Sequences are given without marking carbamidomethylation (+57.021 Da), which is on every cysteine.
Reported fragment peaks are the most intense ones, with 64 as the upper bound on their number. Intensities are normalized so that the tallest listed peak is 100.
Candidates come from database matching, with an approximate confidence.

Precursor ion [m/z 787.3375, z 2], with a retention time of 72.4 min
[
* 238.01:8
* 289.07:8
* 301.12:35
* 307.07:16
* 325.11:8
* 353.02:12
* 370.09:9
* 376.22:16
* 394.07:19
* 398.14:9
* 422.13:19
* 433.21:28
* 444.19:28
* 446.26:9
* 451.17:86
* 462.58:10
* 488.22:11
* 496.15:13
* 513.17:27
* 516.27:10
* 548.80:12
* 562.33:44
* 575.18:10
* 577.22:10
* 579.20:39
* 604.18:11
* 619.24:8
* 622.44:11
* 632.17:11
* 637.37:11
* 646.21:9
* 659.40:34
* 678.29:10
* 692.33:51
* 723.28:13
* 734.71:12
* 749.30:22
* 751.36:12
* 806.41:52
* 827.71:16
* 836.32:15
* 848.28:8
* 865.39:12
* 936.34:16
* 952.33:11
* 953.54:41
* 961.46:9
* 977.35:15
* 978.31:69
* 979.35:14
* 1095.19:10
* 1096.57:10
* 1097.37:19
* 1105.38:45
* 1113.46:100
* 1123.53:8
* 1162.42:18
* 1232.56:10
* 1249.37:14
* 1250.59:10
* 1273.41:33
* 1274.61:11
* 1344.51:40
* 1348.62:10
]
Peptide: QTACCFNLQGSCK - 99%
Bond coverage: 11 of 12; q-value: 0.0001; Order not fixed by the main ion series: C12-K13
Annotated peaks:
[
* 238.01:8 [n/a]
* 289.07:8 [y2-H2O]
* 301.12:35 [b3]
* 307.07:16 [y2]
* 325.11:8 [n/a]
* 353.02:12 [n/a]
* 370.09:9 [n/a]
* 376.22:16 [n/a]
* 394.07:19 [y3]
* 398.14:9 [n/a]
* 422.13:19 [n/a]
* 433.21:28 [a4 or y4-H2O]
* 444.19:28 [b4-NH3]
* 446.26:9 [n/a]
* 451.17:86 [y4]
* 462.58:10 [n/a]
* 488.22:11 [n/a]
* 496.15:13 [n/a]
* 513.17:27 [n/a]
* 516.27:10 [n/a]
* 548.80:12 [n/a]
* 562.33:44 [n/a]
* 575.18:10 [n/a]
* 577.22:10 [n/a]
* 579.20:39 [y5]
* 604.18:11 [b5-NH3]
* 619.24:8 [n/a]
* 622.44:11 [n/a]
* 632.17:11 [n/a]
* 637.37:11 [y10 2+]
* 646.21:9 [n/a]
* 659.40:34 [n/a]
* 678.29:10 [n/a]
* 692.33:51 [y6]
* 723.28:13 [y12 2+]
* 734.71:12 [n/a]
* 749.30:22 [n/a]
* 751.36:12 [n/a]
* 806.41:52 [y7]
* 827.71:16 [n/a]
* 836.32:15 [n/a]
* 848.28:8 [n/a]
* 865.39:12 [n/a]
* 936.34:16 [n/a]
* 952.33:11 [n/a]
* 953.54:41 [y8]
* 961.46:9 [n/a]
* 977.35:15 [b8-H2O]
* 978.31:69 [b8-NH3]
* 979.35:14 [b8-NH3 isotope]
* 1095.19:10 [n/a]
* 1096.57:10 [n/a]
* 1097.37:19 [n/a]
* 1105.38:45 [b9-H2O]
* 1113.46:100 [y9]
* 1123.53:8 [b9]
* 1162.42:18 [b10-H2O]
* 1232.56:10 [n/a]
* 1249.37:14 [n/a]
* 1250.59:10 [n/a]
* 1273.41:33 [y10]
* 1274.61:11 [y10 isotope]
* 1344.51:40 [y11]
* 1348.62:10 [n/a]
]

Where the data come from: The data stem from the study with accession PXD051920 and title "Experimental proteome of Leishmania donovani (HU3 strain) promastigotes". The sample material stems from Leishmania donovani. The proteins had been digested by trypsin. Acquisition was done on LTQ Orbitrap Velos. Fragment m/z values are accurate only to about 0.5.